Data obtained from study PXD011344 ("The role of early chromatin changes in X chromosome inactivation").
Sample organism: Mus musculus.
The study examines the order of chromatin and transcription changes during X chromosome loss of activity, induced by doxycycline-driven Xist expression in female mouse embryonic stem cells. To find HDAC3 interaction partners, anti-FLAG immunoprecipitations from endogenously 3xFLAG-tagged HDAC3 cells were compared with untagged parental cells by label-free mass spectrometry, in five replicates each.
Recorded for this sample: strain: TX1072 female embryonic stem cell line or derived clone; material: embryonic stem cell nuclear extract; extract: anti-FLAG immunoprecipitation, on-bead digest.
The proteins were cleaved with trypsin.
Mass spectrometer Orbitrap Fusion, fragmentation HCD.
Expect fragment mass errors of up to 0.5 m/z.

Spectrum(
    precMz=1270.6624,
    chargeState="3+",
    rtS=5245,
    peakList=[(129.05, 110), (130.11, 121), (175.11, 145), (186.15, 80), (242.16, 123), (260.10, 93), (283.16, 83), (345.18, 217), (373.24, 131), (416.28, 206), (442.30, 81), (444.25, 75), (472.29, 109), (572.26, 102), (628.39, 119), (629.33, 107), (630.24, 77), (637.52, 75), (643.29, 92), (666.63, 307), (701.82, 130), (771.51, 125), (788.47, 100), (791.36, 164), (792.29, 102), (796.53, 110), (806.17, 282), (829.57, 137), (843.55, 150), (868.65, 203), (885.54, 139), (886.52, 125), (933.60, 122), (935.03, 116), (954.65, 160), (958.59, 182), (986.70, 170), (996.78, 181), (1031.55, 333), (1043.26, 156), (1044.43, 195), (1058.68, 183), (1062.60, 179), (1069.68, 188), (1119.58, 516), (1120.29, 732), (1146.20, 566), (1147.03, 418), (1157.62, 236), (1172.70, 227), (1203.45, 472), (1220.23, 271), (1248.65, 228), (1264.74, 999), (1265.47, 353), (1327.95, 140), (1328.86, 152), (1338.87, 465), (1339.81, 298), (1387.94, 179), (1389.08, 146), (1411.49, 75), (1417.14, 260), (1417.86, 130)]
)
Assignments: y1 = 175.11; y4 = 416.28; y12++ = 666.63; y16++ = 868.65; y20++ = 1119.58; y24++ = 1338.87; y26++ = 1417.14; y29+++ = 1031.55; y30+++ = 1069.68; y32+++ = 1146.20; y34+++ = 1203.45; b3 = 260.10; b4 = 373.24; b5 = 472.29; b3-H2O = 242.16; a4 = 345.18; a5 = 444.25; p-H2O+++ = 1264.74
Candidate: TTGIVMDSGDGVTHTVPIYEGYALPHAILRLDLAGR as its M+1 isotope
Probability correct: 40%
Observed mass: 3808.965 Da (M+1 peak)